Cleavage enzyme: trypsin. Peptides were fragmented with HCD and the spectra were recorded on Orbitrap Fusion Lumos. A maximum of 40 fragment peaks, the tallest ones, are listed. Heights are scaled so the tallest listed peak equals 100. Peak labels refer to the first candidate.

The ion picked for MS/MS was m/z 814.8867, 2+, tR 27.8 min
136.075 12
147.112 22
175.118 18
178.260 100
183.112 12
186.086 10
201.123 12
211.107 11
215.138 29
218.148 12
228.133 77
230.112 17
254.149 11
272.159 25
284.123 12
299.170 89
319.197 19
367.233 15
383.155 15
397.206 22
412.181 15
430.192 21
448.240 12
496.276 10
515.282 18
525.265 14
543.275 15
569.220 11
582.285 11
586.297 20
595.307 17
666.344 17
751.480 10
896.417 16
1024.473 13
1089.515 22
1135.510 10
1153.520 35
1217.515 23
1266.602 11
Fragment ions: [(147.112, "y(1)"), (218.148, "y(2)"), (319.197, "y(3)"), (448.240, "y(4)"), (595.307, "y(5)"), (666.344, "y(6)"), (1217.515, "y(10)"), (228.133, "b(2)"), (299.170, "b(3)"), (201.123, "y(2)-NH3"), (896.417, "y(8)-CH4SO"), (1024.473, "y(9)-CH4SO"), (1153.520, "y(10)-CH4SO"), (1266.602, "y(11)-CH4SO"), (211.107, "b(2)-NH3")]
Leading candidate: LNAIEQM(+15.99)M(+15.99)AFETAK
Match probability: 0.99
Other contenders: none
Formula: C69H113N17O24S2; Calculated monoisotopic mass: 1627.7586 Da; Bond coverage: 9 of 13; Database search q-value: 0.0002